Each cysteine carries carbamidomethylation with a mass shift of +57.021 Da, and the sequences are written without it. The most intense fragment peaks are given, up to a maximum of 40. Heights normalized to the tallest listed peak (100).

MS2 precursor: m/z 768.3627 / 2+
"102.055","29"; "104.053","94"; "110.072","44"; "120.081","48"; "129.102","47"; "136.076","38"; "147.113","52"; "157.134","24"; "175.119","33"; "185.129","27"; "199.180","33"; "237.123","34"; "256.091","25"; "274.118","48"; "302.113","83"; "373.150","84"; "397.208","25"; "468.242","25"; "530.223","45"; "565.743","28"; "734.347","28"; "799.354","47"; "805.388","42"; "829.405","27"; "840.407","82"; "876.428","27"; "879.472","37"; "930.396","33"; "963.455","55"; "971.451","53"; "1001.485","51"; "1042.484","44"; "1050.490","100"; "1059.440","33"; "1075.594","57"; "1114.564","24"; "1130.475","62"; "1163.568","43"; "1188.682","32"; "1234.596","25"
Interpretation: DWALSSAAAVMEER - confident, 99%
Error: +1.5 ppm
Explained intensity: 39%
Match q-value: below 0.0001
From protein: Centrosomal protein of 170 kDa (CEP170, Q5SW79)
Protein positions: 547-560
Precursor neutral mass: 1534.711 Da
Residues whose order the peaks leave open: D1-W2, A9-E13
Assignments: y1 at 175.12 | y6 at 734.35 | y7 at 805.39 | y8 at 876.43 | y9 at 963.46 | y10 at 1050.49 | y11 at 1163.57 | y12 at 1234.60 | b2 at 302.11 | b3 at 373.15 | a2 at 274.12 | imm. E at 102.06 | imm. M at 104.05
Likely co-fragmented peptide: ASSHSTDLMEAMAMGSVEASYK (3+), giving y1 at 147.11 | y3 at 397.21 | y4 at 468.24 | b8 at 799.35 | y8 at 840.41 | b9 at 930.40 | y9 at 971.45 | y10 at 1042.48 | b10 at 1059.44 | b11 at 1130.48

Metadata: The sample material stems from Homo sapiens. Proteolysis was carried out with trypsin. Note that the data were acquired on Q Exactive HF with HCD fragmentation.